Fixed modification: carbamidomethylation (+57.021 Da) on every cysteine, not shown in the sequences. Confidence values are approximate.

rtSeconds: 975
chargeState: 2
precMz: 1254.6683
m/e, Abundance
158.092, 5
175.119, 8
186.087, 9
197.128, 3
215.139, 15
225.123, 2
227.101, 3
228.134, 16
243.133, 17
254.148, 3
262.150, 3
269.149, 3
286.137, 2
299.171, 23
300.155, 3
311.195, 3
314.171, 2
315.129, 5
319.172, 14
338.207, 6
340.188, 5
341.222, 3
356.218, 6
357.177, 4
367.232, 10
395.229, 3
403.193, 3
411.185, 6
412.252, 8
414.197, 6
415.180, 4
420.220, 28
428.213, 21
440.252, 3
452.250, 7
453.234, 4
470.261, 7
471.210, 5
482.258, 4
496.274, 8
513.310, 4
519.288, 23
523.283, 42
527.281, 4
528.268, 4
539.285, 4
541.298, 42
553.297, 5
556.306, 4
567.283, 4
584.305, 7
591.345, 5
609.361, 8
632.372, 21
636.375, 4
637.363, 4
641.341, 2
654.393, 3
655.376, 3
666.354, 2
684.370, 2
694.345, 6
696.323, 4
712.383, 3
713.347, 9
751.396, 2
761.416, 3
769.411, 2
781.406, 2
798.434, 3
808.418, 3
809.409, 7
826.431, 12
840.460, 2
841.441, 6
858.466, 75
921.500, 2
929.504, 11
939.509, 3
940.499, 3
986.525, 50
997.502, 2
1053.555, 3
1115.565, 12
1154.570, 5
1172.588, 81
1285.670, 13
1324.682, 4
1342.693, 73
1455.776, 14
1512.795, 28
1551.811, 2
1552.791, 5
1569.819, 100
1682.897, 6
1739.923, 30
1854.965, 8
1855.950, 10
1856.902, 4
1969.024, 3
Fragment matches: y1 +R at 175.119, y2 +S at 262.150, y3 +G at 319.172, y4 +T at 420.220, y5 +V at 519.288, y6 +I at 632.372, y7 +E at 761.416, y8 +P at 858.466, y9 +A at 929.504, y10 +G at 986.525, y11 +E at 1115.565, y12 +G at 1172.588, y13 +I at 1285.670, y14 +G at 1342.693, y15 +L at 1455.776, y16 +G at 1512.795, y17 +G at 1569.819, y18 +I at 1682.897, y19 +G at 1739.923, y20 +D at 1854.965, b2 +EI at 243.133, b3 +I at 356.218, b4 +N at 470.261, b5 +A at 541.298, b7 +ID at 769.411, b8 +G at 826.431, b9 +I at 939.509, b11 +GG at 1053.555, y1-NH3 at 158.092, y4-NH3 at 403.193, y8-H2O at 840.460, y8-NH3 at 841.441, y12-H2O at 1154.570, y14-H2O at 1324.682, y17-H2O at 1551.811, y17-NH3 at 1552.791, b2-H2O at 225.123, b3-H2O at 338.207, b4-H2O at 452.250, b4-NH3 at 453.234, b5-H2O at 523.283, b6-H2O at 636.375, b7-H2O at 751.396, b8-H2O at 808.418, b8-NH3 at 809.409, b9-H2O at 921.500, a2 at 215.139, a8 at 798.434, internal NA at 186.087, internal PE at 227.101, internal IN at 228.134, internal IDG at 286.137, internal INA at 299.171, internal AID at 300.155, internal GEGA at 315.129, internal PEI at 340.188, internal AIDG at 357.177, internal IINA at 412.252, internal NAID at 414.197
Interpretation: EIINAIDGIGGLGIGEGAPEIVTGSR
Confidence: near certain, 99%
Elemental formula: C108H182N30O38
Calculated mass: 2507.3231 Da
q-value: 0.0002
Precursor neutral mass: 2507.322 Da
Order taken from the database: E1-I2

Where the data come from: Recorded for this sample: material: cells. The protease here was trypsin. Recorded on Orbitrap Fusion Lumos.